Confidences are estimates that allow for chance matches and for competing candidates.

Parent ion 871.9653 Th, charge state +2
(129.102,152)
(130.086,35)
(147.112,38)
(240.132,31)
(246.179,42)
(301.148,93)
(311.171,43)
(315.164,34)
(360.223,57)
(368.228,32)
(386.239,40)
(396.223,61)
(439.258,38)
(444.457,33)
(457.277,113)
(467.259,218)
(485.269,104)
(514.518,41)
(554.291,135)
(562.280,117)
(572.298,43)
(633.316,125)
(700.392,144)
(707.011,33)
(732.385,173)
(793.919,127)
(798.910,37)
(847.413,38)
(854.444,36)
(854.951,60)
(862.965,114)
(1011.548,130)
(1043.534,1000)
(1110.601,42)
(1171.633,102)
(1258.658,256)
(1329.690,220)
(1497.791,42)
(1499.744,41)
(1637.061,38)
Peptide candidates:
* GVGSLASKPVDVASDNVK - 0.99
Elemental formula: C74H127N21O27
Error: -2.9 ppm
Order taken from the database: G1-V2, G3-S4, P9-V10, S14-D15
Ion assignments: 129.102 = a2, 130.086 = y1-NH3, 147.112 = y1, 246.179 = y2, 301.148 = b4, 360.223 = y3, 396.223 = b5-H2O, 457.277 = a6, 467.259 = b6-H2O, 485.269 = b6, 554.291 = b7-H2O, 562.280 = y5, 572.298 = b7, 633.316 = y6, 700.392 = b8, 732.385 = y7, 793.919 = y16^2+, 798.910 = b17^2+, 847.413 = y8, 862.965 = prec-H2O^2+, 1011.548 = b11, 1043.534 = y10, 1110.601 = b12, 1171.633 = y11, 1258.658 = y12, 1329.690 = y13

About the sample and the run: Sample: Homo sapiens. For these spectra the fragmentation method was HCD.